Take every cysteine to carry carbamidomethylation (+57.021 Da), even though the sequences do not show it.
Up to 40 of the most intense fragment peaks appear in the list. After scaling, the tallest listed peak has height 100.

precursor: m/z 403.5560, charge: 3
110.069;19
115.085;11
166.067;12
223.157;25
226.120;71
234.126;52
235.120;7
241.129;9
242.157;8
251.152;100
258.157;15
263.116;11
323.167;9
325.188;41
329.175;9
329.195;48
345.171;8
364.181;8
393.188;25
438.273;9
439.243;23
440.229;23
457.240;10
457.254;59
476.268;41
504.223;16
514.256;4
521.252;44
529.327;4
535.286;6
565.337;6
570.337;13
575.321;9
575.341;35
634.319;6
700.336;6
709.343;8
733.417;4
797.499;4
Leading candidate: LHPQVLQAM[Oxidation]R - 0.99
Mods: oxidation on M9
Calculated mass: 1207.6496 Da
Precursor error: -2.8 ppm
Matched intensity: 57%
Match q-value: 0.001
Organism: Mus musculus
Measured neutral mass: 1207.646 Da
Fragment annotation:
* 393.19 = y(3)
* 521.25 = y(4)
* 251.15 = b(2)
* 476.27 = b(4)
* 575.32 = b(5)
* 258.16 = y(2)-CH4SO
* 329.20 = y(3)-CH4SO
* 457.25 = y(4)-CH4SO
* 504.22 = y(4)-NH3
* 570.34 = y(5)-CH4SO
* 223.16 = a(2)
* 325.19 = internal PQV
* 438.27 = internal PQVL
* 110.07 = immonium H

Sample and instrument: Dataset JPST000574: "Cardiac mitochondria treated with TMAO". The sample analysed here came from Mus musculus. Recorded for this sample: run type: fraction series; material: cardiac mitochondria; extract: SDS-PAGE in-gel tryptic digest. Cleaved with trypsin. MS instrument: TripleTOF 5600.